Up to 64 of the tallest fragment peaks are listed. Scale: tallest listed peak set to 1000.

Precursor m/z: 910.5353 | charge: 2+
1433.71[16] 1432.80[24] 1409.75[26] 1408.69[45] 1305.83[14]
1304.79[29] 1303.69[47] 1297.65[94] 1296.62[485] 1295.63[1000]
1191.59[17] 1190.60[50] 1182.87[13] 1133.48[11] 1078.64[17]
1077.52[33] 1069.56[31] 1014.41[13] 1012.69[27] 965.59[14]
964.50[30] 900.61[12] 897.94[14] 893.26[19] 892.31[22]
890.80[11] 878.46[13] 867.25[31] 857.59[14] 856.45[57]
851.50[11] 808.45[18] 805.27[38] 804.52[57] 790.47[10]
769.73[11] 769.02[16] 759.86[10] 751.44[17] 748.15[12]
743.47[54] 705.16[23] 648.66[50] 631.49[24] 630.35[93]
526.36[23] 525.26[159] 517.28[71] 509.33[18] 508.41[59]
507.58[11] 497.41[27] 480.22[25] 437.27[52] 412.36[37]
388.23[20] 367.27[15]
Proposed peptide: LVAQIPEGGVLLLENVR
ID confidence: 0.99
Modified residues: none
Elemental formula: C82H142N22O24
Calculated monoisotopic mass: 1819.0567 Da
Precursor mass error: -0.4 ppm
Explained intensity: 78%
Backbone bonds with an ion: 9 of 16
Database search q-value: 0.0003
Residues whose order the peaks leave open: L1-V2, A3-Q4, P6-E7, G8-V10, N15-R17
Labelled peaks: y4 517.28, y5 630.35, y6 743.47, y7 856.45, y10 1069.56, y12 1295.63, y13 1408.69, y15^2+ 804.52, b4 412.36, b5 525.26, b10 964.50, b11 1077.52, b12 1190.60, b13 1303.69, b14 1432.80, a5 497.41, b5 M+1 526.36, y5 M+1 631.49, y7 M+1 857.59, b10 M+1 965.59, b11 M+1 1078.64, b12 M+1 1191.59, y12 M+1 1296.62, b13 M+1 1304.79, y13 M+1 1409.75, b14 M+1 1433.71

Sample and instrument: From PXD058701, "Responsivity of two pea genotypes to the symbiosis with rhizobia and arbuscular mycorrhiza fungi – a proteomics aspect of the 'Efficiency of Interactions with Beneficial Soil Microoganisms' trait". The sample material stems from Lathyrus oleraceus. Roots ground frozen, phenol extraction with methanol/ammonium acetate precipitation, TCEP/iodoacetamide, trypsin digestion, C18 stage-tip cleanup; label-free nanoLC (PepMap C18) DDA on LTQ-Orbitrap XL. Recorded for this sample: strain: k-3358 (low responsive); material: root; treatment: non-inoculated control; time: 4 weeks growth; medium: non-sterile soil. Cleavage enzyme: trypsin. Fragment ions were generated by CID. Expect fragment mass errors of up to 0.5 m/z.